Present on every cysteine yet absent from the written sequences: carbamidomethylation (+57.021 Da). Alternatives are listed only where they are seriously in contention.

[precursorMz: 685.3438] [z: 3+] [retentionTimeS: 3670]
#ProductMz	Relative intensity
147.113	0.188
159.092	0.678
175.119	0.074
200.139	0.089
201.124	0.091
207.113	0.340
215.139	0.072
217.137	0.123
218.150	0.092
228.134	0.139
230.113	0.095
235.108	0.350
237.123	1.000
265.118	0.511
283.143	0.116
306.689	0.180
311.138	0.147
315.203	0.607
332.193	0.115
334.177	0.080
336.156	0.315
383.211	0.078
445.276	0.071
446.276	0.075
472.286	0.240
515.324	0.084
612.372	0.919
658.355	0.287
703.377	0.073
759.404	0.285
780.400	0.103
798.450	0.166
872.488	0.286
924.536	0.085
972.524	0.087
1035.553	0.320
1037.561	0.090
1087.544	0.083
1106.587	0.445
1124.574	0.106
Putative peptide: AYVQAGLTYDSSWPSLPAK (almost certain, 99%)
Modifications: none
Monoisotopic mass: 2053.0157 Da
Precursor error: -3.0 ppm
Bond coverage: 11 of 18
From protein: NodB homology domain-containing protein (PSYICH_LOCUS761, A0A9P0G6C4)
Location: 174-192
Measured neutral mass: 2053.010 Da
Order taken from the database: A1-Y2, Q4-L7, T8-Y9, S15-L16
Ions assigned:
* 147.11 = y1
* 218.15 = y2
* 315.20 = y3
* 515.32 = y5
* 612.37 = y6
* 306.69 = y6(2+)
* 798.45 = y7
* 972.52 = y9
* 1087.54 = y10
* 235.11 = b2
* 334.18 = b3
* 703.38 = b7
* 200.14 = y2-18
* 201.12 = y2-17
* 207.11 = a2
* 215.14 = internal LT
* 228.13 = internal VQ
* 237.12 = internal TY-28
* 265.12 = internal TY
* 159.09 = Imm-W

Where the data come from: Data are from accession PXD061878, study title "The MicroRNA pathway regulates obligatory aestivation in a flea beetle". The analysed material came from Psylliodes chrysocephalus. The study asks whether the microRNA pathway regulates obligatory summer dormancy (aestivation) in the cabbage stem flea beetle. Female adults fed dsRNA against Dicer-1 and Drosha, or control dsRNA against GFP, were sampled before aestivation (5 days) and during aestivation (15 days), with controls also at 30 days. Whole-body proteomes were compared by label-free quantification. The sample was digested using trypsin. MS/MS on Q Exactive, fragmentation by HCD.